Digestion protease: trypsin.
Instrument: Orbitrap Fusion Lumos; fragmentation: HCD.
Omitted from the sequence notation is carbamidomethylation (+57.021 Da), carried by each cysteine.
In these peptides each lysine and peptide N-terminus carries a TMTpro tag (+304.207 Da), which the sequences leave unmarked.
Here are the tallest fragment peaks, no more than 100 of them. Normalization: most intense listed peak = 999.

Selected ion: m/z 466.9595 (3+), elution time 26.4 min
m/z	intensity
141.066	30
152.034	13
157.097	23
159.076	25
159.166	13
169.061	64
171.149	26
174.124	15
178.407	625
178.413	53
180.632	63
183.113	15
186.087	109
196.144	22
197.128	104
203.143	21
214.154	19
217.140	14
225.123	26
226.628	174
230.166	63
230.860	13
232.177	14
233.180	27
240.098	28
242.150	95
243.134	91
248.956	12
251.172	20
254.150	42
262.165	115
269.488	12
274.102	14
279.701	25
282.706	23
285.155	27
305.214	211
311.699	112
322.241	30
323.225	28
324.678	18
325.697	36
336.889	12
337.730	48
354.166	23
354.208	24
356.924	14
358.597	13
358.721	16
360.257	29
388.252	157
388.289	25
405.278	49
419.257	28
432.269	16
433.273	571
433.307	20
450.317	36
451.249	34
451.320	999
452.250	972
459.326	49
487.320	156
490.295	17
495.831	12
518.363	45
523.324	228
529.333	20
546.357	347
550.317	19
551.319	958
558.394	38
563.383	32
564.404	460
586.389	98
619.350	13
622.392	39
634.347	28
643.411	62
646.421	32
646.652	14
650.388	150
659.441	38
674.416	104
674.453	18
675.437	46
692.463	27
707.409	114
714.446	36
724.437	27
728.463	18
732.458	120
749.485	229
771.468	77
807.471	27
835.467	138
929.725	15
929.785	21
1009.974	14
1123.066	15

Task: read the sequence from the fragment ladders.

The precursor at m/z 466.9595 with charge 3+ has a neutral mass of 1397.857 Da.

Stepping through the y ions from the C-terminus, beginning from water plus a proton (19.018):
y1 451.320: +432.302 = K(+304.21)
y2 564.404: +113.084 = L/I
y3 692.463: +128.059 = Q
y4 749.485: +57.022 = G
Delta (MH+ - last y): 649.38 = unidentified residues

The b series goes from the N-terminus, and its starting value is a proton (1.007):
b1 452.250: +451.243 = M(+15.99) with the terminal +304.21
b2 551.319: +99.069 = V
b3 650.388: +99.069 = V
b4 707.409: +57.021 = G
b5 835.467: +128.058 = Q
What is left from the last b ion to MH+ less water: 545.39 = a mass that would fit K(+304.21) + L/I

The peptide in the match is M[+15.9949]VVGQLK, at 1397.856 Da by calculation. The ladders do not distinguish L from I.

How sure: 99%
Assigned peaks: 451.320 -> y1, 452.250 -> b1, 551.319 -> b2, 564.404 -> y2, 749.485 -> y4, 523.324 -> a2, 305.214 -> whole tag, 487.320 -> b2-64, 650.388 -> b3, 835.467 -> b5, 732.458 -> y4-17, 707.409 -> b4, 186.087 -> internal GQ, 586.389 -> b3-64, 242.150 -> internal QL, 771.468 -> b5-64, 643.411 -> b4-64, 675.437 -> y3-17, 622.392 -> a3, 807.471 -> a5, 692.463 -> y3, 285.155 -> internal VGQ, 157.097 -> internal VG, 282.706 -> y2^2, 433.307 -> y1-18, 214.154 -> internal QL-28, 674.453 -> y3-18